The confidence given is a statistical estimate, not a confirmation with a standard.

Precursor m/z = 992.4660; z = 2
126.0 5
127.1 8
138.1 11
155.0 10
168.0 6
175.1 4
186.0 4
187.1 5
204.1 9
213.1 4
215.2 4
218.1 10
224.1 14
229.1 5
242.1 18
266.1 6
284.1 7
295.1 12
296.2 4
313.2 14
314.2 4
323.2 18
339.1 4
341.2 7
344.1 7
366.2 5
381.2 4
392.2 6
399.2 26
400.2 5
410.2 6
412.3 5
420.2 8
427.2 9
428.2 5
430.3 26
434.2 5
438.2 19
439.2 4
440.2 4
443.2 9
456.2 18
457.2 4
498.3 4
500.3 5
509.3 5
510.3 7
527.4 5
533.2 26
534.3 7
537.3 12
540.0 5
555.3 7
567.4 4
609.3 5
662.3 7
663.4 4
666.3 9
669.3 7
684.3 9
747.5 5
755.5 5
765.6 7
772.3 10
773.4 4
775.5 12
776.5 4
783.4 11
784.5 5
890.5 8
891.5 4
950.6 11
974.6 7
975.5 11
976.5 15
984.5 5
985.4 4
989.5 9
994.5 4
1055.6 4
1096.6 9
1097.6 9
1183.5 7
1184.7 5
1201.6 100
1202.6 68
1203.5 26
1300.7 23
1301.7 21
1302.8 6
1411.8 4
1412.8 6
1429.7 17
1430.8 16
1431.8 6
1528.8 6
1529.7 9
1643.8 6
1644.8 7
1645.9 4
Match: GPSVDVEVPDVDLECPDAK - very high, 99%
PTMs: none
Elemental formula: C84H134N20O33S
Monoisotopic mass: 1982.9143 Da
Error: +1.6 ppm
Intensity explained: 61%
Bond coverage: 14 of 18
Protein: AHNAK nucleoprotein (Ahnak, E9Q616)
Measured neutral mass: 1982.917 Da
Order taken from the database: G1-P2, P9-D10, P16-D17, A18-K19
Annotated peaks: 1201.6 -> y11 | 1202.6 -> y11 iso1 | 533.2 -> y5 | 430.3 -> y4 | 1300.7 -> y12 | 1301.7 -> y12 iso1 | 438.2 -> b5-18 | 242.1 -> b3 | 456.2 -> b5 | 323.2 -> b4-18 | 1429.7 -> y13 | 1430.8 -> y13 iso1 | 224.1 -> b3-18 | 313.2 -> a4 | 775.5 -> y7 | 537.3 -> b6-18 | 783.4 -> b8 | 138.1 -> b2-17 | 155.0 -> b2 | 218.1 -> y2 | 989.5 -> y9 | 666.3 -> b7-18 | 684.3 -> b7 | 890.5 -> y8 | 127.1 -> a2 | 555.3 -> b6 | 341.2 -> b4 | 1644.8 -> y15 iso1 | 534.3 -> y5 iso1 | 1183.5 -> y11-18 | 662.3 -> y6 | 1528.8 -> y14 | 1643.8 -> y15 | 527.4 -> a6 | 755.5 -> a8 | 412.3 -> y4-18 | 1184.7 -> y11-18 iso1 | 784.5 -> b8 iso1 | 439.2 -> b5-18 iso1 | 457.2 -> b5 iso1 | 776.5 -> y7 iso1 | 891.5 -> y8 iso1

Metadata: The sample comes from Mus musculus. Sample conditions: strain: C57BL/6J; material: sciatic nerve myelin fraction (pooled nerves); extract: myelin isolated by sucrose gradient ultracentrifugation. Enzymatic digestion was performed using trypsin. Spectra were acquired by HCD fragmentation; the instrument was Orbitrap Fusion Lumos. Fragment m/z values are accurate only to about 0.5.